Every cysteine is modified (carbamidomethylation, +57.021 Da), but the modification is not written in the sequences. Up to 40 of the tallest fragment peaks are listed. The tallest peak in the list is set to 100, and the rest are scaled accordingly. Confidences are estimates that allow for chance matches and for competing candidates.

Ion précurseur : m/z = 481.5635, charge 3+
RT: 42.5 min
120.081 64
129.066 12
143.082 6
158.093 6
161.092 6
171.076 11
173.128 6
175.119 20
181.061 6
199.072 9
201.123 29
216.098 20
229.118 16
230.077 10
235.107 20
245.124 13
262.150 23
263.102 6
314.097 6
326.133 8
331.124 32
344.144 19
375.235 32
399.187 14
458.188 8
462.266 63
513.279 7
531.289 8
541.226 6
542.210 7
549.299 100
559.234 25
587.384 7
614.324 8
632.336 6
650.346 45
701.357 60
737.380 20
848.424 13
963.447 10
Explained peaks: {"immonium F": 120.081, "y1-NH3": 158.093, "int. SL-CO": 173.128, "y1": 175.119, "b2-NH3": 199.072, "int. SL": 201.123, "b2": 216.098, "int. DL": 229.118, "int. ND": 230.077, "int. FS": 235.107, "y2-NH3": 245.124, "y2": 262.150, "int. DF": 263.102, "b3-NH3": 314.097, "b3": 331.124, "int. DLD": 344.144, "y3": 375.235, "int. NDLD": 458.188, "y4": 462.266, "y5-H2O": 531.289, "b5-H2O": 541.226, "b5-NH3": 542.210, "y5": 549.299, "b5": 559.234, "y6-H2O": 632.336, "y6": 650.346, "y7": 737.380}
Peptide: TNDLDFSTSSLSR [almost certain]
Formula: C59H95N17O25
Calculated monoisotopic mass: 1441.6685 Da
Share of listed intensity explained: 79%
Bonds covered: 10 of 12
Protein's organism: Homo sapiens
Precursor neutral mass: 1441.669 Da

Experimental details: The sample derives from Homo sapiens. Cleavage enzyme: trypsin. For these spectra the fragmentation method was HCD.